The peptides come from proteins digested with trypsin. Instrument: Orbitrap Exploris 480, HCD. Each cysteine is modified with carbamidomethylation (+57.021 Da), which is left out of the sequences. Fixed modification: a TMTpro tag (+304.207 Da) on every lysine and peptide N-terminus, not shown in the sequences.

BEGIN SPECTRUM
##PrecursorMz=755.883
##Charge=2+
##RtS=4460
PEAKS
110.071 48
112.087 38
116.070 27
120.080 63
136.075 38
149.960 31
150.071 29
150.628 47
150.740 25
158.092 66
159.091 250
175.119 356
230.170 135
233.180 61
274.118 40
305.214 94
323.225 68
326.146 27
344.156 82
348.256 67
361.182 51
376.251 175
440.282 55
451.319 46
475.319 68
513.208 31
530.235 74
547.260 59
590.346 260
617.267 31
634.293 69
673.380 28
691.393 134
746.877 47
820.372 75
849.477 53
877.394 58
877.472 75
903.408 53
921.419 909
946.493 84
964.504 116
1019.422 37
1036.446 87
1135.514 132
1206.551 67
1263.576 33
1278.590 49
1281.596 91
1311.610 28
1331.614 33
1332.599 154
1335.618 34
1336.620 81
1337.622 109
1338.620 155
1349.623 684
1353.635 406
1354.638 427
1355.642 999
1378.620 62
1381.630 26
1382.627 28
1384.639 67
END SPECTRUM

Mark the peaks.
175.12,y1 +R
361.18,y3 +GE
547.26,y4 +W
634.29,y5 +S
820.37,y6 +W
921.42,y7 +T
1036.45,y8 +D
1135.51,y9 +V
376.25,b1 +A
475.32,b2 +V
590.35,b3 +D
691.39,b4 +T
877.47,b5 +W
964.50,b6 +S
158.09,y1-NH3
344.16,y3-NH3
530.24,y4-NH3
617.27,y5-NH3
903.41,y7-H2O
1019.42,y8-NH3
673.38,b4-H2O
946.49,b6-H2O
348.26,a1
849.48,a5
746.88,prec-H2O²⁺
274.12,int(WS)
112.09,immonium R-NH3
159.09,immonium W
305.21,tag ion

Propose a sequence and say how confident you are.
AVDTWSWGER
Est. probability: 99%

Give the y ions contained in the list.
y1, y3, y4, y5, y6, y7, y8 and y9.

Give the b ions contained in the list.
b1, b2, b3, b4, b5 and b6.

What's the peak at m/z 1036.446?
m/z 1036.446 is y8: the last 8 residues (DTWSWGER), charge 1+.

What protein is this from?
Galectin-3-binding protein (LGALS3BP, Q08380), residues 324 to 333.